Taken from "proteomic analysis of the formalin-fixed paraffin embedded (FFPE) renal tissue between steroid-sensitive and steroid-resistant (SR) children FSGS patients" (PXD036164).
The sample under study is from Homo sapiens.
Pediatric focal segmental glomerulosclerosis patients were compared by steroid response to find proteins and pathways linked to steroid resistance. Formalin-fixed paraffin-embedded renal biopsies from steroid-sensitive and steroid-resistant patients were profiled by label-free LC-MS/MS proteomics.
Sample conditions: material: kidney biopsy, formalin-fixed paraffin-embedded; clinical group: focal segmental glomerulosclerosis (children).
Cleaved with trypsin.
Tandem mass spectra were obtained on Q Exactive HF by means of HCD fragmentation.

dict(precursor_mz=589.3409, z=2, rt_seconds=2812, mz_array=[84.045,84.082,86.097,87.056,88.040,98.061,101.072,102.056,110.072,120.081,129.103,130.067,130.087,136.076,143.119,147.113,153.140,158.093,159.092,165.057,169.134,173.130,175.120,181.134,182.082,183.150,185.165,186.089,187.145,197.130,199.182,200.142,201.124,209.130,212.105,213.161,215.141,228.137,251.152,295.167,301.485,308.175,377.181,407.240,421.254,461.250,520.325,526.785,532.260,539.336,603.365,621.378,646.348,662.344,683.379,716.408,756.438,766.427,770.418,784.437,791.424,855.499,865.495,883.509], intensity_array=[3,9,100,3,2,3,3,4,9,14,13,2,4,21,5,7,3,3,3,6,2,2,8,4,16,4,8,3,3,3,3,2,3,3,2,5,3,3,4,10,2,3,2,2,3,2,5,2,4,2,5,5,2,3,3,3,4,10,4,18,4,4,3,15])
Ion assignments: 182.082 y1 +Y, 295.167 y2 +I, 251.152 b2 +LH, 308.175 b3 +G, 421.254 b4 +L, 520.325 b5 +V, 621.378 b6 +T, 784.437 b7 +Y, 883.509 b8 +V, 603.365 b6-H2O, 766.427 b7-H2O, 865.495 b8-H2O, 173.130 int. VT-CO, 185.165 int. LV-CO, 201.124 int. VT, 213.161 int. LV, 407.240 int. HGLV, 86.097 immonium L/I, 110.072 immonium H, 136.076 immonium Y
Sequence: LHGLVTYVIY
Confidence in the match: very strong, 99%
Modified residues: none
Elemental formula: C58H88N12O14
Matched intensity: 60%
Cleavages seen: 8 of 9
From protein: Glycine N-acyltransferase (GLYAT, Q6IB77)
Residues: 239-248
Species: Homo sapiens
Termini: one end was not made by the enzyme
Order not fixed by the main ion series: L1-H2